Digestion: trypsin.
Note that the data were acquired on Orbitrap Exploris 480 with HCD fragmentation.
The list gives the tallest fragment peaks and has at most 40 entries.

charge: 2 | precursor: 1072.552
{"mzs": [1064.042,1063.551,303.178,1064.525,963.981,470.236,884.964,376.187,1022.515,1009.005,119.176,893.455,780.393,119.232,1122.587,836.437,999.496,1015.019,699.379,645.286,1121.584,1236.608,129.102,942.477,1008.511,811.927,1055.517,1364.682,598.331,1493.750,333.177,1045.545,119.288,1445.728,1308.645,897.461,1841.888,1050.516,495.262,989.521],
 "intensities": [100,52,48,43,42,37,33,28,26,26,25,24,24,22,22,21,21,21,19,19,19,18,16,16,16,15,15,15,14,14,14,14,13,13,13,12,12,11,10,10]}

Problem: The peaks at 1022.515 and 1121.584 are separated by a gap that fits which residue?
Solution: Measured gap 99.069 versus residue mass 99.068: a match to valine (V).

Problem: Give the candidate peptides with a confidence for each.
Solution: LFDFKEKDVWHTKHDAK
Chance of being right: 0.99
Next best: none in contention

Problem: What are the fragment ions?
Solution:
y1-H2O 129.102
y3 333.177
b3 376.187
y4 470.236
y5 598.331
y6 699.379
b6 780.393
y7 836.437
y14++ 884.964
b14-H2O++ 897.461
y15++ 942.477
b15++ 963.981
b16++ 999.496
y8 1022.515
precursor-H2O++ 1063.551
precursor-NH3++ 1064.042
y9 1121.584
b9 1122.587
y10 1236.608
b11 1445.728
y12 1493.750

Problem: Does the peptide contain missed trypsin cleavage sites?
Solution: Yes: after K5, K7 and K13 (3 in all).